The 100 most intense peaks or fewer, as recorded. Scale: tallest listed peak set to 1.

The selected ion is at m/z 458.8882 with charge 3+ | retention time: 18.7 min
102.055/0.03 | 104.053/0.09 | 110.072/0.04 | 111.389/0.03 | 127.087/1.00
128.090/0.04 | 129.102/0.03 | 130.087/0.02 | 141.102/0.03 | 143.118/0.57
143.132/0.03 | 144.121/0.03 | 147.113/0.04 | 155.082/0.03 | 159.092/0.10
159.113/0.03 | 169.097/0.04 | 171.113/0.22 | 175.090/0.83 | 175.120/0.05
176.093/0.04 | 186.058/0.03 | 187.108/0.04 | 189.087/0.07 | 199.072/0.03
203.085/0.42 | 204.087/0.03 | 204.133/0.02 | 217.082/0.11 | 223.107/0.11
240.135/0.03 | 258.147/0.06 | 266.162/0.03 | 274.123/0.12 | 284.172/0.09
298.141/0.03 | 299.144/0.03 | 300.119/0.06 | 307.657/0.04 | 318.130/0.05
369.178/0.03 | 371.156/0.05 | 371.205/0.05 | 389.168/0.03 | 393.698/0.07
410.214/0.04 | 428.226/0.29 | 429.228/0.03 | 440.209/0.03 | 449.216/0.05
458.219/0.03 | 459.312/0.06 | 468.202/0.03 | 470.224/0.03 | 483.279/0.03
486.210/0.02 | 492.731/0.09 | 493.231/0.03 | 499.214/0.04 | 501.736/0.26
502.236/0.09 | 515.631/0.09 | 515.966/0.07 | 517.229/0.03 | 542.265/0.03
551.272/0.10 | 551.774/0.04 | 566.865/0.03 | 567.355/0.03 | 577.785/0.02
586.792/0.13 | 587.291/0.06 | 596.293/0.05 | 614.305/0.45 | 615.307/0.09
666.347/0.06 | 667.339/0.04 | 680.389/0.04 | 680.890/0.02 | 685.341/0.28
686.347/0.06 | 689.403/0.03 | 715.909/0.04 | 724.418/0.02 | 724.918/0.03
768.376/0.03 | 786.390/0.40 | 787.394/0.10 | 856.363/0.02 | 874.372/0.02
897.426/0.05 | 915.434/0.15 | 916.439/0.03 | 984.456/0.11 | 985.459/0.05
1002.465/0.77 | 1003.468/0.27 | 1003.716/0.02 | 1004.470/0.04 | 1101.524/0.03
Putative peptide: AMAVSETAWGSHK (near certain)
Calculated monoisotopic mass: 1373.6398 Da | Share of listed intensity explained: 77% | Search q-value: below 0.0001 | Measured neutral mass: 1373.643 Da | Residues whose order the peaks leave open: A1-M2
Annotated peaks: 147.113 y1; 284.172 y2; 371.205 y3; 428.226 y4; 614.305 y5; 307.657 y5++; 685.341 y6; 786.390 y7; 393.698 y7++; 915.434 y8; 1002.465 y9; 501.736 y9++; 1101.524 y10; 551.272 y10++; 586.792 y11++; 203.085 b2; 274.123 b3; 129.102 y1-H2O; 130.087 y1-NH3; 266.162 y2-H2O; 410.214 y4-H2O; 596.293 y5-H2O; 768.376 y7-H2O; 897.426 y8-H2O; 449.216 y8-H2O++; 984.456 y9-H2O; 492.731 y9-H2O++; 542.265 y10-H2O++; 577.785 y11-H2O++; 175.090 a2; 143.118 internal AV-CO; 159.113 internal VS-CO; 169.097 internal VS-H2O; 171.113 internal AV; 187.108 internal VS; 189.087 internal SE-CO; 199.072 internal SE-H2O; 217.082 internal SE; 240.135 internal AVS-H2O; 258.147 internal AVS; 300.119 internal SET-H2O; 318.130 internal SET; 389.168 internal SETA; 468.202 internal WGSH; 102.055 Imm-E; 104.053 Imm-M; 110.072 Imm-H; 159.092 Imm-W; 144.121 internal AV-CO iso1; 176.093 a2 iso1; 204.087 b2 iso1; 429.228 y4 iso1; 493.231 y9-H2O++ iso1; 502.236 y9++ iso1; 551.774 y10++ iso1; 587.291 y11++ iso1; 615.307 y5 iso1; 686.347 y6 iso1; 787.394 y7 iso1; 916.439 y8 iso1; 985.459 y9-H2O iso1; 1003.468 y9 iso1; 1004.470 y9 iso2

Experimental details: The sample was prepared from Akkermansia muciniphila ATCC BAA-835. Protease: trypsin. The mass spectrometer used was Orbitrap Exploris 480, with HCD as the fragmentation method.